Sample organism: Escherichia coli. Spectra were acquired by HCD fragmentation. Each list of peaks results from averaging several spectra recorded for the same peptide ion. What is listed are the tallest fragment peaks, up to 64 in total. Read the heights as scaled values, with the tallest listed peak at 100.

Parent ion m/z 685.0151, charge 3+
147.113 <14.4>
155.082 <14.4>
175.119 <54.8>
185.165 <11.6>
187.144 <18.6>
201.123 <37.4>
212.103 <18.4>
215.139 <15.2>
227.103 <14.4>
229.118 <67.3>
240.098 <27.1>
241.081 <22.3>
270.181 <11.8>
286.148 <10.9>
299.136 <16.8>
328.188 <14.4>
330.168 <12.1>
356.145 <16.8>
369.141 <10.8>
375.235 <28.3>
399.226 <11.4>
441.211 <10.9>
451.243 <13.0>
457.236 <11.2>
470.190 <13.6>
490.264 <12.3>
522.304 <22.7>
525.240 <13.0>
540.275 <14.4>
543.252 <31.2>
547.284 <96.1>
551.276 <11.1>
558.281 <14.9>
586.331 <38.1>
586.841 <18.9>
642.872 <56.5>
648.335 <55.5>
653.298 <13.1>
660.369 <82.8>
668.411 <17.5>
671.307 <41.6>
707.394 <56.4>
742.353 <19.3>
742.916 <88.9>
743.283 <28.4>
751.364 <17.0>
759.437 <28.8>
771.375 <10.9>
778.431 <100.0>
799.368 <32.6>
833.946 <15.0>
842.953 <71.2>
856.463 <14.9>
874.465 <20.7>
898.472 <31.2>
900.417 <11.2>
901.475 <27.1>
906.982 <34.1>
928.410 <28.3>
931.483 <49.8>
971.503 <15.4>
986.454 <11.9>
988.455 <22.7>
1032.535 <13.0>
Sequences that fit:
- Q(-17.03)EQEAAELQAVTAIAEGRR [99%]
Calculated mass: 2052.0236 Da | Matched intensity: 37% | Backbone bonds with an ion: 10 of 18 | Protein's organism: Escherichia coli
Peak assignments: 175.12 y1 +R, 522.30 y10 2+, 586.33 y11 2+ +Q, 642.87 y12 2+ +L, 707.39 y13 2+ +E, 742.92 y14 2+ +A, 778.43 y15 2+ +A, 842.95 y16 2+ +E, 906.98 y17 2+ +Q, 971.50 y18 2+ +E, 241.08 b2 +Q(-17.03)E, 369.14 b3 +Q, 286.15 y5-NH3 2+, 856.46 y8-NH3, 833.95 y16-H2O 2+, 898.47 y17-NH3 2+, 586.84 y11 2+ iso1